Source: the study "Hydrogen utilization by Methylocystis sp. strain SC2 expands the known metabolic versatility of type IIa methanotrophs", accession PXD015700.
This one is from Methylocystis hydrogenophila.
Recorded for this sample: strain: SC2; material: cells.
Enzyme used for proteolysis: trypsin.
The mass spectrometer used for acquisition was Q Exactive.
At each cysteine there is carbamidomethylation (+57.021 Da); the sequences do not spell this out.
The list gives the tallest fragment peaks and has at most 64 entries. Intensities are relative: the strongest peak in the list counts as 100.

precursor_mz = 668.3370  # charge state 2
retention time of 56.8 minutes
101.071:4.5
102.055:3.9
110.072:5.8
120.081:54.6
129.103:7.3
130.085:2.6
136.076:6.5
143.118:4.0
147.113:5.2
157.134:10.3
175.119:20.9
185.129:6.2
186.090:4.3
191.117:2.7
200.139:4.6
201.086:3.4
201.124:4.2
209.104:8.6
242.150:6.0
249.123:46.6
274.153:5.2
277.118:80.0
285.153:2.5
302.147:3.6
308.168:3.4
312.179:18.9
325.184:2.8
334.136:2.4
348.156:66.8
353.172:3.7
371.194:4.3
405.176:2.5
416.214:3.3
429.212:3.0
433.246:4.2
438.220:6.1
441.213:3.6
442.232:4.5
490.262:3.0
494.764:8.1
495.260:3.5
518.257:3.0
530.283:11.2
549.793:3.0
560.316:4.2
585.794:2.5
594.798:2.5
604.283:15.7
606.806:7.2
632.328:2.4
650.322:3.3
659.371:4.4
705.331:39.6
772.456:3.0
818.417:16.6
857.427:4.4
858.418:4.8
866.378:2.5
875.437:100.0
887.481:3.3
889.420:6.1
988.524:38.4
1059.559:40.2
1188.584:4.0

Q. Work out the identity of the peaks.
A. 175.119 y1; 312.179 y2; 604.283 y4; 705.331 y5; 353.172 y5 2+; 818.417 y6; 875.437 y7; 438.220 y7 2+; 988.524 y8; 494.764 y8 2+; 1059.559 y9; 530.283 y9 2+; 594.798 y10 2+; 277.118 b2; 348.156 b3; 518.257 b5; 857.427 y7-H2O; 858.418 y7-NH3; 429.212 y7-H2O 2+; 585.794 y10-H2O 2+; 249.123 a2; 490.262 a5; 157.134 internal AL-CO; 185.129 internal AL; 201.086 internal Q[+0.9840]A; 242.150 internal ALG; 371.194 internal Q[+0.9840]ALG; 102.055 E immonium; 110.072 H immonium; 120.081 F immonium; 136.076 Y immonium

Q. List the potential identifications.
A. FQ[+0.9840]ALGLTYEHR (0.99)